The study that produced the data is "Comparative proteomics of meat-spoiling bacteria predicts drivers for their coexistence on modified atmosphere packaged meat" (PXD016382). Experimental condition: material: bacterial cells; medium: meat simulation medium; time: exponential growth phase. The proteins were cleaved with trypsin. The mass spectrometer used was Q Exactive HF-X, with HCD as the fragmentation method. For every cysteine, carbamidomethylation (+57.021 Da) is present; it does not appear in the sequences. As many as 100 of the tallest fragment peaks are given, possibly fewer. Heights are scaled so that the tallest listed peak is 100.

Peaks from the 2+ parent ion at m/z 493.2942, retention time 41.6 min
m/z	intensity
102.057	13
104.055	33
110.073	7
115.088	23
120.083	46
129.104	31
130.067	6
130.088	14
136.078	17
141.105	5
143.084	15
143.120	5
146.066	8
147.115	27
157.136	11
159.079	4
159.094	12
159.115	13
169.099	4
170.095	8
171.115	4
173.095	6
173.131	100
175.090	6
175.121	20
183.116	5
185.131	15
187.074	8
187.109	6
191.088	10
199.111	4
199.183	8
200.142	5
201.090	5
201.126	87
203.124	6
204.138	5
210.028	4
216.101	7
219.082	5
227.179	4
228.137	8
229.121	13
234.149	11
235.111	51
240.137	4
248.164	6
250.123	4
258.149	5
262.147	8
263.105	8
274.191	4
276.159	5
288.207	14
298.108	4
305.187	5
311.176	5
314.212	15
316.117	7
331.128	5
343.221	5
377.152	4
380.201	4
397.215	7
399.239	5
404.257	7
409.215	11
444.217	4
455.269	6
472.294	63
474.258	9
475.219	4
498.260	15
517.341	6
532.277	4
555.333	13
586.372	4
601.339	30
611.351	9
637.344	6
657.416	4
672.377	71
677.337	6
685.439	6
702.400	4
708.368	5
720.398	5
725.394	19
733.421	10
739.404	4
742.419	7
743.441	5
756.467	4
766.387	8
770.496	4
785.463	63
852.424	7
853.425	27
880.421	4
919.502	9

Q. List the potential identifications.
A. SLLAEPTVR
Assignment confidence: 0.99

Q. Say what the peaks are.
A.
m/z 102.057: Imm-E
m/z 173.131: a2+
m/z 175.121: y1+
m/z 183.116: b2-H2O+
m/z 201.126: b2+
m/z 228.137: y4-NH3++
m/z 274.191: y2+
m/z 314.212: b3+
m/z 455.269: y4-NH3+
m/z 472.294: y4+
m/z 601.339: y5+
m/z 611.351: b6+
m/z 672.377: y6+
m/z 785.463: y7+
Likely co-fragmented peptide: RLEVGFNQEDIR, 3+, precursor 492.60. Ions: y2+ 288.207, b3+ 399.239, y4+ 532.277, b5+ 555.333, b6+ 702.400